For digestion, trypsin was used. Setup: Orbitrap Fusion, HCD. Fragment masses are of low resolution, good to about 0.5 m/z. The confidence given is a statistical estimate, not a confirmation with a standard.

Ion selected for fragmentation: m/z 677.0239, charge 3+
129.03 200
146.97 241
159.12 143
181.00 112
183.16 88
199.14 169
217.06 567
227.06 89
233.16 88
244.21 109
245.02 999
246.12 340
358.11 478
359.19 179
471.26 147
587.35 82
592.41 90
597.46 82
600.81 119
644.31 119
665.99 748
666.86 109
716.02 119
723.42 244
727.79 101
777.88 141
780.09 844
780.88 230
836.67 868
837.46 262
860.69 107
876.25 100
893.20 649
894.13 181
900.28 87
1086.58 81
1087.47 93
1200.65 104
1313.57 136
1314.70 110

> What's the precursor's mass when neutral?
Neutral mass: 2028.050 Da; formula: (m/z − 1.00728) × 3.

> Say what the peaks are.
146.97: y1 | 246.12: y2 | 359.19: y3 | 587.35: y5 | 665.99: y11^2 | 723.42: y12^2 | 780.09: y13^2 | 836.67: y14^2 | 893.20: y15^2 | 245.02: b2 | 358.11: b3 | 471.26: b4 | 129.03: y1-H2O | 227.06: b2-H2O | 217.06: a2 | 159.12: imm. W

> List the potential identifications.
DELLLDWRQSADEVIVK
P(correct): 0.99
Lower-ranked matches: none close